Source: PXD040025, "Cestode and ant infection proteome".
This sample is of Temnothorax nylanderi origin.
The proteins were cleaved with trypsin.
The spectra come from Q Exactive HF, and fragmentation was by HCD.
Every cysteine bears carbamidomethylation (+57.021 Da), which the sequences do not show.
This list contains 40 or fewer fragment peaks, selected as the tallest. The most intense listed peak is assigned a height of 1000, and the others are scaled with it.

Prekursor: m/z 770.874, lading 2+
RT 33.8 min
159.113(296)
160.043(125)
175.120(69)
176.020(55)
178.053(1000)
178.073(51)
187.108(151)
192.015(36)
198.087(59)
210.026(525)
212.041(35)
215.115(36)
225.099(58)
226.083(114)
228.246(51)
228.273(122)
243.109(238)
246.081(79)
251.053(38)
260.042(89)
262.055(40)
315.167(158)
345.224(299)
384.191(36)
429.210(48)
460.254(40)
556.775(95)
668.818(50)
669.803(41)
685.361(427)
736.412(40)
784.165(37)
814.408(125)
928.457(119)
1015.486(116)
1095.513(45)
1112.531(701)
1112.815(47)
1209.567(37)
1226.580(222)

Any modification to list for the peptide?
Negative.

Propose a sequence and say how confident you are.
SVQNPSNEPQDGIR, 0.99

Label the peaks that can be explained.
159.11 [a2]; 175.12 [y1]; 187.11 [b2]; 215.12 [QN-CO internal]; 243.11 [QN internal]; 315.17 [b3]; 345.22 [y3]; 429.21 [b4]; 460.25 [y4]; 556.78 [y10^2+]; 668.82 [y12-H2O^2+]; 685.36 [y6]; 814.41 [y7]; 928.46 [y8]; 1015.49 [y9]; 1095.51 [y10-NH3]; 1112.53 [y10]; 1209.57 [y11-NH3]; 1226.58 [y11]

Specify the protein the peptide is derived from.
Antithrombin-III (DBV15_10744, A0A4S2L353, Temnothorax longispinosus), residues 265 to 278.

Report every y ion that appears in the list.
y1, y3, y4, y6, y7, y8, y9, y10 and y11.